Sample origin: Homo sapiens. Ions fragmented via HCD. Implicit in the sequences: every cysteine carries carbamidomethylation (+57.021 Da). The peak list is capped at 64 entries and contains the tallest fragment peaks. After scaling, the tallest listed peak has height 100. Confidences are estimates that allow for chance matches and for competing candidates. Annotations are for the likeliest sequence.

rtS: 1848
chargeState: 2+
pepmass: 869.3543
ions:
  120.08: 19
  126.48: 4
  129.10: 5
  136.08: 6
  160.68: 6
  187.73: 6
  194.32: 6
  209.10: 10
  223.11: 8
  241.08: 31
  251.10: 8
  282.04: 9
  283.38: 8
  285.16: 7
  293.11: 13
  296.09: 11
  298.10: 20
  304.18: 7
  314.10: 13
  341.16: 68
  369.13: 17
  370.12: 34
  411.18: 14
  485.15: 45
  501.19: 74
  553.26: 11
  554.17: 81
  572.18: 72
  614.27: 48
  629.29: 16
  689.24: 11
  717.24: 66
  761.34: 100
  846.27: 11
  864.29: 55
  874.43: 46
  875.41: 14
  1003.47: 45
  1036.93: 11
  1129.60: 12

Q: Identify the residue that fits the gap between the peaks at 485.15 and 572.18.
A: The two peaks differ by 87.03; this matches serine (S), residue mass 87.03.

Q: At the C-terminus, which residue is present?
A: N, asparagine.

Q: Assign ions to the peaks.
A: y_3 (341.16) | y_4 (501.19) | y_5 (614.27) | y_6 (761.34) | y_7 (874.43) | y_8 (1003.47) | b_2 (241.08) | b_3 (370.12) | b_4 (485.15) | b_5 (572.18) | b_7 (864.29) | b_5-H2O (554.17) | b_6-H2O (717.24) | b_7-H2O (846.27) | internal HA (209.10) | internal SY-CO (223.11) | internal SY (251.10) | internal YE (293.11) | internal CH (298.10) | internal CHA (369.13) | immonium F (120.08) | immonium Y (136.08)

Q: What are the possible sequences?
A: [Gln->pyro-Glu]-QEEDSYEIFICHAN - 99%

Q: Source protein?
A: Serine/threonine-protein phosphatase PGAM5, mitochondrial (PGAM5, Q96HS1), residues 219 to 232.

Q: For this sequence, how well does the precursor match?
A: By calculation the m/z is 869.3567, which means an error of -2.7 ppm.

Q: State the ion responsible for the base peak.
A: The peak at m/z 761.34 is the ion y_6, which here means the last 6 residues (FICHAN), charge 1+.

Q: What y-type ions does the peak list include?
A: y3, y4, y5, y6, y7 and y8.